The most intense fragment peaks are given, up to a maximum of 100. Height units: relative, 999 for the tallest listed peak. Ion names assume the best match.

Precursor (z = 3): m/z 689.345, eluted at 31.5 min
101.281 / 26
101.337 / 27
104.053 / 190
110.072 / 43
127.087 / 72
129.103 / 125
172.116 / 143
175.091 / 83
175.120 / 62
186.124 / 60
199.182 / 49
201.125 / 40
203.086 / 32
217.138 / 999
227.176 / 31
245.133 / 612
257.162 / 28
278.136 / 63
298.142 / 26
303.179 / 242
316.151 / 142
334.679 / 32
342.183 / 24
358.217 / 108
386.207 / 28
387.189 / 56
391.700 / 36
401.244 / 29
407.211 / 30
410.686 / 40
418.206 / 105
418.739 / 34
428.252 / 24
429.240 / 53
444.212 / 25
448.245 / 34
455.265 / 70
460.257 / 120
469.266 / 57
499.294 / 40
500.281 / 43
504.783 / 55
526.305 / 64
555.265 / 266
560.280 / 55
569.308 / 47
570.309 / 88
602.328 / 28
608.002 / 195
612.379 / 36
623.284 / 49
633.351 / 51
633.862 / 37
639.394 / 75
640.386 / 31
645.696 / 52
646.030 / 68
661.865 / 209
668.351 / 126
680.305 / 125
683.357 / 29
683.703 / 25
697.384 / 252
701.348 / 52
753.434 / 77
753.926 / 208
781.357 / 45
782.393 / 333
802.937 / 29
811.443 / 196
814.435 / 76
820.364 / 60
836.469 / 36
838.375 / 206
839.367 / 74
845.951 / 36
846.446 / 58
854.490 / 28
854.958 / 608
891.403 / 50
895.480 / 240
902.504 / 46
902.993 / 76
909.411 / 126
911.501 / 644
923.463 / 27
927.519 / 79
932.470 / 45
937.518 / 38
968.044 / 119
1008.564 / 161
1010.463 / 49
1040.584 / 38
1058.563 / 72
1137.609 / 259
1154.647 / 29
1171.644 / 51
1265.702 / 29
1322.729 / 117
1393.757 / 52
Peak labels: 175.12 = y1 +R, 407.21 = y3 +MT, 623.28 = y5 +SE, 680.31 = y6 +G, 781.36 = y7 +T, 838.38 = y8 +G, 909.41 = y9 +A, 1010.46 = y10 +T, 932.47 = y18(2+), 203.09 = b2 +AM, 820.36 = y8-18, 410.69 = y8-18(2+), 891.40 = y9-18, 923.46 = y18-18(2+), 175.09 = a2, 104.05 = Imm-M
Matches: {"AMPPFIAINTTAGTGSEMTR": 0.90}
Matched intensity: 12%
Cleavages seen: 9 of 19
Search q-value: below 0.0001
Species: Acididesulfobacillus acetoxydans
Residues whose order the peaks leave open: A1-M2, P3-T10, S16-E17, M18-T19

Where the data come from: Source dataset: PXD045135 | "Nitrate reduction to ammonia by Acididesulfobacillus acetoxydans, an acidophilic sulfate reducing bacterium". Source organism: Acididesulfobacillus acetoxydans. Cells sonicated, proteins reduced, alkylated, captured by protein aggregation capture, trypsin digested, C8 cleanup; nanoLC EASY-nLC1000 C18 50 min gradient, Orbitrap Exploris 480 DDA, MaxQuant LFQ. Recorded for this sample: strain: DSM 29876; material: cells; medium: anoxic basal medium with glycerol and yeast extract; time: mid-exponential phase; treatment: nitrate as electron acceptor (20 mM nitrate). Protease for the digest: trypsin. These are HCD spectra acquired on Orbitrap Exploris 480.